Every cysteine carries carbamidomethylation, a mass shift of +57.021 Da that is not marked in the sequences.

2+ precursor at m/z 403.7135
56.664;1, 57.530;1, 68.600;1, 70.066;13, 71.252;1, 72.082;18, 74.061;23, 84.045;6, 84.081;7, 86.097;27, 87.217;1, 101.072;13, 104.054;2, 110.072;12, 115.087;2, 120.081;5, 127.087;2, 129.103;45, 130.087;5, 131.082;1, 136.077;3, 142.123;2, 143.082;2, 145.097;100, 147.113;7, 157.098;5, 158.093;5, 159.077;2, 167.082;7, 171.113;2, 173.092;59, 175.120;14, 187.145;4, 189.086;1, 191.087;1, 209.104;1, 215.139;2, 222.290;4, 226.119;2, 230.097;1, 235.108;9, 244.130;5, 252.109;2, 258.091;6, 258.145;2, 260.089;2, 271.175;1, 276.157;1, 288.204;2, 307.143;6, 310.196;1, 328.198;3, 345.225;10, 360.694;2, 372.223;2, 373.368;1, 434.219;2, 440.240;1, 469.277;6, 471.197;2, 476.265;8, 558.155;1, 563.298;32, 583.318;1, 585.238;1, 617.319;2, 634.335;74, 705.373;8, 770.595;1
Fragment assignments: 175.120 is y1 +R, 288.204 is y2 +I, 345.225 is y3 +G, 476.265 is y4 +M, 563.298 is y5 +S, 634.335 is y6 +A, 705.373 is y7 +A, 173.092 is b2 +TA, 244.130 is b3 +A, 158.093 is y1-NH3, 271.175 is y2-NH3, 328.198 is y3-NH3, 226.119 is b3-H2O, 74.061 is a1, 145.097 is a2, 115.087 is int(AA-CO), 131.082 is int(AS-CO), 143.082 is int(AA), 159.077 is int(AS), 171.113 is int(GI), 86.097 is Imm-L/I, 104.054 is Imm-M
Proposed peptide: TAASMGIR
Assignment confidence: 99%
Modified residues: none; Molecular formula: C32H59N11O11S; Bonds covered: 7 of 7; From protein: Uncharacterized protein (SMACR_01282, A0A8S8ZXI4); Location: 71-78; Measured neutral mass: 805.412 Da

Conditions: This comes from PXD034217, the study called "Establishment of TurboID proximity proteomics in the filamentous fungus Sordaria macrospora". The analysed material came from Sordaria macrospora. Recorded for this sample: material: mycelium; medium: Sordaria Westergaard's medium with 50 nM biotin and 40 mg/L arginine; time: 4 days growth; treatment: biotin boost 10 µM, 30 min; extract: biotin affinity purification (Strep-Tactin). The proteins had been digested by trypsin. Spectra from Q Exactive HF. Multiply charged fragments may be listed at their singly charged m/z, since the data were charge-deconvoluted.